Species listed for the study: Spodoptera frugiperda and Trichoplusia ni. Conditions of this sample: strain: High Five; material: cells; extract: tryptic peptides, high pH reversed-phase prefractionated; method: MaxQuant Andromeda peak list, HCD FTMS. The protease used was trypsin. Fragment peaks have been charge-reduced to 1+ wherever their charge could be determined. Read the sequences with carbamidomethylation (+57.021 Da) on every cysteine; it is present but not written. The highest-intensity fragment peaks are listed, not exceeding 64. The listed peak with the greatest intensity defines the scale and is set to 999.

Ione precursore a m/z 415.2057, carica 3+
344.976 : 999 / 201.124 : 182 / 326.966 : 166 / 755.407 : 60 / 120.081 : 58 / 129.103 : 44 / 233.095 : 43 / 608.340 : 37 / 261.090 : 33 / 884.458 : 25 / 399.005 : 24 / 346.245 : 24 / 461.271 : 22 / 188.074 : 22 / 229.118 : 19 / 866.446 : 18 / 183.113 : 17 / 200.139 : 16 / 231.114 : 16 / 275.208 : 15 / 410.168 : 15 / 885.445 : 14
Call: DLMEFFDAKK - confident, 99%
Mods: none | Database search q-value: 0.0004 | Order not fixed by the main ion series: D1-L2
Peak assignments: y2 275.208, y3 346.245, y4 461.271, y5 608.340, y6 755.407, y7 884.458, b2 229.118, y1-H2O 129.103, y7-H2O 866.446, a2 201.124, int FFD 410.168, Imm-F 120.081